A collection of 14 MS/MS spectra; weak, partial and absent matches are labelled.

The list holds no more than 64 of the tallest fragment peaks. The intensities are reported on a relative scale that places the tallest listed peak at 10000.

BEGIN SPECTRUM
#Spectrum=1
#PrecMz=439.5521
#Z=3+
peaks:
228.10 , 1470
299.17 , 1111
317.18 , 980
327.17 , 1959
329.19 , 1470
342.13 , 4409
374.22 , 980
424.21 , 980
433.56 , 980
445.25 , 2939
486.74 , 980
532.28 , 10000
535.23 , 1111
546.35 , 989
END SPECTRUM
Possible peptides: {"TGSVPEDVSAQAR": 0.90}
Theoretical neutral mass: 1315.6368 Da | Measured neutral mass: 1315.634 Da
Labelled peaks:
445.25: y4
532.28: y5
486.74: y9²⁺
228.10: b3-H2O
327.17: b4-H2O
433.56: precursor-H2O³⁺

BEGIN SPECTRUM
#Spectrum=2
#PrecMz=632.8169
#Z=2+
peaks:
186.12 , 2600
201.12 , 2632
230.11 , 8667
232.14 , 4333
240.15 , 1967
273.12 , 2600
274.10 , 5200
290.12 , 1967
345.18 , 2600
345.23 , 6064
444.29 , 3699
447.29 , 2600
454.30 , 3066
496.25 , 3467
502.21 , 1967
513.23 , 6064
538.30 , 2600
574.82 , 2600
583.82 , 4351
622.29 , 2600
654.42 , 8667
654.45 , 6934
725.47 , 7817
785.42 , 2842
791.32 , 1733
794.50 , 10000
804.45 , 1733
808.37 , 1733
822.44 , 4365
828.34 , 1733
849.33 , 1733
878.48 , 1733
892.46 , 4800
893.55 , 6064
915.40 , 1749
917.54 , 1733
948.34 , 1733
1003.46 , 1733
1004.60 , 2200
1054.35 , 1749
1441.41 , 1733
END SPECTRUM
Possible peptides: {"SGEVS[Phospho]APIVIGR": 0.99}
Theoretical neutral mass: 1263.6224 Da | Measured neutral mass: 1263.619 Da
Labelled peaks:
232.14: y2
345.23: y3
444.29: y4
654.42: y6
725.47: y7
892.46: y8
274.10: b3
794.50: y8-H3PO4
893.55: y9-H3PO4
513.23: b6-H3PO4
822.44: b9-H3PO4
583.82: precursor-H3PO4²⁺

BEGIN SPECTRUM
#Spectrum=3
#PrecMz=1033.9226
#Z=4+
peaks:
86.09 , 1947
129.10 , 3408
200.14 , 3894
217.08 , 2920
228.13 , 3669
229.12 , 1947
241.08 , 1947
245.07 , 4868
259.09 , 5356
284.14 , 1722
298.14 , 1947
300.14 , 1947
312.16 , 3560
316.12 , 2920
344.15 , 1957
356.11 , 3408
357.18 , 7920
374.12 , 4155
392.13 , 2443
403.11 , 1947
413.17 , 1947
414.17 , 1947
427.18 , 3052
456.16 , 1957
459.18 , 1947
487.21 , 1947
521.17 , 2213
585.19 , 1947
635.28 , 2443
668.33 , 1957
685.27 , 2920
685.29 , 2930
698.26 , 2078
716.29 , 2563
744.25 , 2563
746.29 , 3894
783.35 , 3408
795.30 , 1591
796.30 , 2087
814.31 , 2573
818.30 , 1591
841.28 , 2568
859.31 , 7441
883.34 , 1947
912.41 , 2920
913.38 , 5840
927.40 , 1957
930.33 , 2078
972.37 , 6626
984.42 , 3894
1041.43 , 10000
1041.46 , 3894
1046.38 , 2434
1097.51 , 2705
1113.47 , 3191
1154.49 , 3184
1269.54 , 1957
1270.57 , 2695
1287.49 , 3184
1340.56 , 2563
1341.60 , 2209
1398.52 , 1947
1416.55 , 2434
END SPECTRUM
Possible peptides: {"[Carbamidomethyl]-VAEPVDDEELDAIDGSAAEGDDDIAPEADTDDDIAEDEE": 0.40}
Measured neutral mass: 4131.661 Da
Labelled peaks:
392.13: y3
521.17: y4
228.13: b2
357.18: b3
668.33: b6
783.35: b7
912.41: b8
1041.43: b9
1269.54: b11
1340.56: b12
259.09: y2-H2O
374.12: y3-H2O
129.10: a1
200.14: a2
298.14: internal-AEP
312.16: internal-PVD
413.17: internal-PEAD
685.27: internal-PVDDEE
86.09: Imm-L/I

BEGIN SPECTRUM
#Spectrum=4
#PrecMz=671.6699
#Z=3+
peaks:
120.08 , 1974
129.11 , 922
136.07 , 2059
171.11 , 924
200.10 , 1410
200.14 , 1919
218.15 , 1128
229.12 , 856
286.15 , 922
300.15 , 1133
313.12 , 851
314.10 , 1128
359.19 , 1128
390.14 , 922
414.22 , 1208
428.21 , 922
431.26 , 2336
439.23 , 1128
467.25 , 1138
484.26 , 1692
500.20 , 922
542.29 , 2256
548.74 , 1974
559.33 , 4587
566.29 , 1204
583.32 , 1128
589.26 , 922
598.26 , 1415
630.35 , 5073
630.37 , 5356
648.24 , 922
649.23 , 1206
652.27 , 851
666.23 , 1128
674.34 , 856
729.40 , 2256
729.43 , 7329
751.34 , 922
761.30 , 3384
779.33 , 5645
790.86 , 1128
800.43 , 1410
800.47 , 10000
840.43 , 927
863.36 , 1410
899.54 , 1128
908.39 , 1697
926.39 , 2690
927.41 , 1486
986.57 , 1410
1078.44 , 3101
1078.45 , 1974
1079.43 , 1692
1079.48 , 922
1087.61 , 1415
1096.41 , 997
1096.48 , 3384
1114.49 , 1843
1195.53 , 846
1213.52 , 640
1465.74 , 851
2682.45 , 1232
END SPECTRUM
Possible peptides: {"N[Deamidated]GYQDSLFTSVAVAQNVAK": 0.98}
Theoretical neutral mass: 2011.9851 Da | Measured neutral mass: 2011.988 Da
Labelled peaks:
218.15: y2
431.26: y4
559.33: y5
630.35: y6
729.43: y7
800.47: y8
899.54: y9
986.57: y10
1087.61: y11
666.23: b6
779.33: b7
926.39: b8
1114.49: b10
1213.52: b11
200.14: y2-H2O
542.29: y5-NH3
648.24: b6-H2O
761.30: b7-H2O
908.39: b8-H2O
1096.48: b10-H2O
1195.53: b11-H2O
359.19: internal-TSVA
120.08: Imm-F
136.07: Imm-Y

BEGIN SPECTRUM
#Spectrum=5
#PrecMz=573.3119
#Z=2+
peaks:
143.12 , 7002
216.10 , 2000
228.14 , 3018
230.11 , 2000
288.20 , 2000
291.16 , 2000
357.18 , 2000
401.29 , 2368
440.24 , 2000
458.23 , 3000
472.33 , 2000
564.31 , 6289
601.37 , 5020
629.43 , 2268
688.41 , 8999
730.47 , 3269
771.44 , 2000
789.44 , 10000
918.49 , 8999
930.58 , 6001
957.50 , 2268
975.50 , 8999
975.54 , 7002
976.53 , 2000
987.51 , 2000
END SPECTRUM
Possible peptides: {"[Carbamidomethyl]-LGETSEAILR": 0.90}
Theoretical neutral mass: 1144.6088 Da | Measured neutral mass: 1144.609 Da
Labelled peaks:
288.20: y2
401.29: y3
472.33: y4
601.37: y5
688.41: y6
789.44: y7
918.49: y8
975.50: y9
228.14: b2
357.18: b3
458.23: b4
771.44: y7-H2O
957.50: y9-H2O
143.12: a1
564.31: precursor-H2O²⁺

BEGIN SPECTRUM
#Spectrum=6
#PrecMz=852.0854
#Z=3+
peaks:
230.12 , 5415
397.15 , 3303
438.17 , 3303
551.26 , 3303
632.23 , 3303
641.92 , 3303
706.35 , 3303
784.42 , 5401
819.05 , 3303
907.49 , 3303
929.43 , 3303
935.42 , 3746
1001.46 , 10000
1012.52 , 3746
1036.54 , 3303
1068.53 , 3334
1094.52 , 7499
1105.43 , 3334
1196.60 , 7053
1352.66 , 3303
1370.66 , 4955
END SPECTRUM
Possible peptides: {"VGPISVGPSGGEFSSPSDLH[Carbamidomethyl]DQLSK": 0.30}
Measured neutral mass: 2553.234 Da
Labelled peaks:
784.42: y6
1012.52: y8
1196.60: y10
1370.66: y12
1001.46: y19²⁺
1094.52: y21²⁺
1352.66: y12-H2O
551.26: internal-LH[Carbamidomethyl]DQ

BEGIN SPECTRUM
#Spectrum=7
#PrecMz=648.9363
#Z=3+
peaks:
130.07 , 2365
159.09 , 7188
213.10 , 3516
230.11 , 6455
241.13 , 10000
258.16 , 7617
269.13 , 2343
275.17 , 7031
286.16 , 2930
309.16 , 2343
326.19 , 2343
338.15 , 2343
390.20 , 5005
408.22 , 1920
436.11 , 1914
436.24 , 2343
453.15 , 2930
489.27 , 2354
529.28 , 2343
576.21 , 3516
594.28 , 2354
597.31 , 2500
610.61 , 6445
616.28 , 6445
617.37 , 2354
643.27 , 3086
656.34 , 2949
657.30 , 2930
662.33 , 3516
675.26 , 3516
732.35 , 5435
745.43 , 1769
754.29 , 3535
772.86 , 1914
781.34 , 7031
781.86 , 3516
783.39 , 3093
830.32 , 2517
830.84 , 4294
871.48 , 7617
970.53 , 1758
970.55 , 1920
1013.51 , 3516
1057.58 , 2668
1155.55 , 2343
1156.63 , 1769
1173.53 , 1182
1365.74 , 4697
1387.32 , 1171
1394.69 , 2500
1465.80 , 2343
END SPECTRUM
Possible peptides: {"WVS[Phospho]AS[Phospho]VSVGS[Phospho]QKVDAGK": 0.98}
Theoretical neutral mass: 1943.7832 Da | Measured neutral mass: 1943.787 Da
Labelled peaks:
275.17: y3
390.20: y4
489.27: y5
617.37: y6
745.43: y7
1155.55: y11
830.32: y15²⁺
286.16: b2
453.15: b3
871.48: y9-H3PO4
436.24: y9-H3PO4²⁺
970.53: y10-H3PO4
1057.58: y11-H3PO4
529.28: y11-H3PO4²⁺
1156.63: y12-H3PO4
662.33: y13-H3PO4²⁺
1394.69: y14-H3PO4
781.34: y15-H3PO4²⁺
258.16: a2
616.28: precursor-H3PO4³⁺
643.27: precursor-NH3³⁺

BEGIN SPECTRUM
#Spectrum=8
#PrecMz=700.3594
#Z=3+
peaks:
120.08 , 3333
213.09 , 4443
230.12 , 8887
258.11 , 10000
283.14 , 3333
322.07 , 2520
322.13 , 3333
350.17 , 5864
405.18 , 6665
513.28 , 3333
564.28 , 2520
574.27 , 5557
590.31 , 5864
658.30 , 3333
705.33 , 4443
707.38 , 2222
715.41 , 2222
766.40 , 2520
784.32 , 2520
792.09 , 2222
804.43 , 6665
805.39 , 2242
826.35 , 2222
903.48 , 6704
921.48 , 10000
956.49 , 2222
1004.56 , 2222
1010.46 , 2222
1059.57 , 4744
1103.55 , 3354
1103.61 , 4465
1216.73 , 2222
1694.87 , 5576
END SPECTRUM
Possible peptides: {"[Carbamidomethyl]-AEFYSEVLTVVVDGKEEK": 0.70}
Measured neutral mass: 2098.056 Da
Labelled peaks:
590.31: y5
705.33: y6
903.48: y8
1103.61: y10
766.40: y14²⁺
921.48: y16²⁺
258.11: b2
405.18: b3
784.32: b6
1694.87: b15
230.12: a2
120.08: Imm-F

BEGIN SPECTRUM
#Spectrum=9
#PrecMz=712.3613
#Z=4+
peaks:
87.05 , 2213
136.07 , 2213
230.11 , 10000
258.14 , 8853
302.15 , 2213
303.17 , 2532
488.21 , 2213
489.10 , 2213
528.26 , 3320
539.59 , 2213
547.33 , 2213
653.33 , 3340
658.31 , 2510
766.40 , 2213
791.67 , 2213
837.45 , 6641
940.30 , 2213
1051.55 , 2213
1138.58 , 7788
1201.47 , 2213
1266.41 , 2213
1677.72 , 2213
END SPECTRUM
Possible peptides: not identified
Measured neutral mass: 2845.416 Da

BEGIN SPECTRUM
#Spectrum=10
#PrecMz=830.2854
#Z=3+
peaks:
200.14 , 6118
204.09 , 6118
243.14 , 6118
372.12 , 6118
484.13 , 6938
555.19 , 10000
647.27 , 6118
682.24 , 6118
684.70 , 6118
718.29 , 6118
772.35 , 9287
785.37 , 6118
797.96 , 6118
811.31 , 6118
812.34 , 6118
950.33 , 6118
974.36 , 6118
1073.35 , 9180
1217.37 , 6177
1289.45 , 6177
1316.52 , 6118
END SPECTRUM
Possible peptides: {"KASNKY[Phospho]GEY[Phospho]AY[Phospho]YEYEY[Phospho]K": 0.15, "KASNKY[Phospho]GEY[Phospho]AY[Phospho]YEY[Phospho]EYK": 0.10, "KAS[Phospho]NKYGEY[Phospho]AY[Phospho]YEYEY[Phospho]K": 0.05, "KAS[Phospho]NKY[Phospho]GEYAY[Phospho]YEYEY[Phospho]K": 0.05}
Measured neutral mass: 2487.834 Da
Labelled peaks for the leading candidate:
682.24: y4
811.31: y5
974.36: y6
1217.37: y7
200.14: b2
772.35: b6
812.34: b7-NH3

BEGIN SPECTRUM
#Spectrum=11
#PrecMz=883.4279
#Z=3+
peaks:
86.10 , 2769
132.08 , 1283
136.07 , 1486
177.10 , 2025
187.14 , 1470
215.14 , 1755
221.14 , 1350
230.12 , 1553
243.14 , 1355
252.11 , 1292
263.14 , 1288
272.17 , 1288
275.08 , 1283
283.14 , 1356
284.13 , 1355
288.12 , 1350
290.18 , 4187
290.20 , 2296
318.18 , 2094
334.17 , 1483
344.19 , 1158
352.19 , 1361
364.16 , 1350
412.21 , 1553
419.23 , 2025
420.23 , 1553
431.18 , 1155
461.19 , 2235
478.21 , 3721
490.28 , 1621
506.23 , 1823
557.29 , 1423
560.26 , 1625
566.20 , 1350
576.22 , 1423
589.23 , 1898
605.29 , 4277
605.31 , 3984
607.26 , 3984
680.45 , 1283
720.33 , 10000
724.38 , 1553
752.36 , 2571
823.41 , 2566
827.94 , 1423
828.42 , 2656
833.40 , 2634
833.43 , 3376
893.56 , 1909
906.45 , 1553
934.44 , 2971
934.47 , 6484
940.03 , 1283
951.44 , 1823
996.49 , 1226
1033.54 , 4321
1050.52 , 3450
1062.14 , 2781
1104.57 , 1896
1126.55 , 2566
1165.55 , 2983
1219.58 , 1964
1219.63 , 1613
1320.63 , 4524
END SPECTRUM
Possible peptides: {"[Carbamidomethyl]-FITADFAQVDYTDAVTILENC[Carbamidomethyl]GK": 0.65}
Measured neutral mass: 2647.262 Da
Labelled peaks:
364.16: y3
478.21: y4
607.26: y5
720.33: y6
833.43: y7
934.47: y8
1033.54: y9
1104.57: y10
1219.58: y11
1320.63: y12
318.18: b2
419.23: b3
605.29: b5
752.36: b6
823.41: b7
951.44: b8
1050.52: b9
1165.55: b10
461.19: y4-NH3
589.23: y5-H2O
934.44: b8-NH3
290.18: a2
187.14: internal-IT-CO
215.14: internal-IT
275.08: internal-NC[Carbamidomethyl]
86.10: Imm-L/I
136.07: Imm-Y

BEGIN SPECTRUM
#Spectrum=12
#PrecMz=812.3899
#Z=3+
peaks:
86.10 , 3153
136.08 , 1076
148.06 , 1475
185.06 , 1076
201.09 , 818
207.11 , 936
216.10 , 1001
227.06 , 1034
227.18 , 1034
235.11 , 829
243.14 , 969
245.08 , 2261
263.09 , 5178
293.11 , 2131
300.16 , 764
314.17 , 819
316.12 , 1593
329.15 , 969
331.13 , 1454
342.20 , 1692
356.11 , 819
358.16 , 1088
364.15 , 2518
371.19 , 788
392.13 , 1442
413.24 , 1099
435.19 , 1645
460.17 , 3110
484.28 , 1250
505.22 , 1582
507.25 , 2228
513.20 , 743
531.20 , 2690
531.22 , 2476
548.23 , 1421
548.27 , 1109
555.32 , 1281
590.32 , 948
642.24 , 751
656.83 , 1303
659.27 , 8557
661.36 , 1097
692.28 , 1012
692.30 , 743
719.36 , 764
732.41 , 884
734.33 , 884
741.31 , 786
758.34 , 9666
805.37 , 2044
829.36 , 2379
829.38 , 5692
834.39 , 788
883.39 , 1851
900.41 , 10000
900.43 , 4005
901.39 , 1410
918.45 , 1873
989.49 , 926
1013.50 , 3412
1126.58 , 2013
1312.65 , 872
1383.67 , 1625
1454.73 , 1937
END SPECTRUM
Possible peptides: {"[Carbamidomethyl]-ASDEAQVAALLDAAAYEALLEDE": 0.60}
Measured neutral mass: 2434.148 Da
Labelled peaks:
148.06: y1
263.09: y2
392.13: y3
505.22: y4
216.10: b2
331.13: b3
460.17: b4
531.20: b5
659.27: b6
758.34: b7
829.36: b8
900.41: b9
1013.50: b10
1126.58: b11
1312.65: b13
1383.67: b14
1454.73: b15
245.08: y2-H2O
513.20: b5-H2O
642.24: b6-NH3
741.31: b7-NH3
883.39: b9-NH3
201.09: internal-EA
207.11: internal-AY-CO
227.18: internal-LL
235.11: internal-AY
243.14: internal-LE
293.11: internal-YE
300.16: internal-LDA
314.17: internal-EAL
316.12: internal-DEA
329.15: internal-EAQ
342.20: internal-LLD
358.16: internal-LED
364.15: internal-AYE
371.19: internal-LDAA
435.19: internal-AAYE
86.10: Imm-L/I
136.08: Imm-Y

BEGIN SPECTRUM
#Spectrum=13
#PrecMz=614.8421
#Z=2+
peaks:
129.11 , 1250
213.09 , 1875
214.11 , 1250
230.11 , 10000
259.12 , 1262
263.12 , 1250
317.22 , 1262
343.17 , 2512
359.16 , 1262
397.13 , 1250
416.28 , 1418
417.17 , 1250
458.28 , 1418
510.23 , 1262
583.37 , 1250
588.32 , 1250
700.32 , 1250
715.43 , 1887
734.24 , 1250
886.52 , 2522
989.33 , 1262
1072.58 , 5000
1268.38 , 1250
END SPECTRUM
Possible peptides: {"[Carbamidomethyl]-VGEEVEIVGIK": 0.75}
Measured neutral mass: 1227.670 Da
Labelled peaks:
317.22: y3
416.28: y4
886.52: y8
1072.58: y10
343.17: b3
700.32: b6

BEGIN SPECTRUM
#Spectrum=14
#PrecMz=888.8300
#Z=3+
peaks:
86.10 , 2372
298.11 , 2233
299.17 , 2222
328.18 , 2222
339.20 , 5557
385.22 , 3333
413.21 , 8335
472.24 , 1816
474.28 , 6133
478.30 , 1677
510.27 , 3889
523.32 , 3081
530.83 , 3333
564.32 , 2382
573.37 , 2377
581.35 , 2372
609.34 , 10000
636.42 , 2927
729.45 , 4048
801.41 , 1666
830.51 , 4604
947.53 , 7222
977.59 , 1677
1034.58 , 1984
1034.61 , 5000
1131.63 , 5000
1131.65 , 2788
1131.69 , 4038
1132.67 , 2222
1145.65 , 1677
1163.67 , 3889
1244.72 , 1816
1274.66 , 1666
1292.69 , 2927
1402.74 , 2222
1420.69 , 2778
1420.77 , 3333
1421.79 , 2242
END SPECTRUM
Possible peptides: {"[Carbamidomethyl]-LGANPVPLQLAIGAEEGFTGVVDLVK": 0.75}
Measured neutral mass: 2663.468 Da
Labelled peaks:
474.28: y4
573.37: y5
729.45: y7
830.51: y8
1034.58: y10
1292.69: y12
299.17: b3
413.21: b4
510.27: b5
609.34: b6
947.53: b9
1131.65: b11
1244.72: b12
1274.66: y12-H2O
1402.74: y14-H2O
385.22: a4
339.20: internal-PLQ
523.32: internal-PLQLA
86.10: Imm-L/I

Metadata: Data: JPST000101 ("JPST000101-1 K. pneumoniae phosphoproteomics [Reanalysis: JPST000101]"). Source organism: Klebsiella pneumoniae. Digestion: trypsin. Recorded on TripleTOF 5600.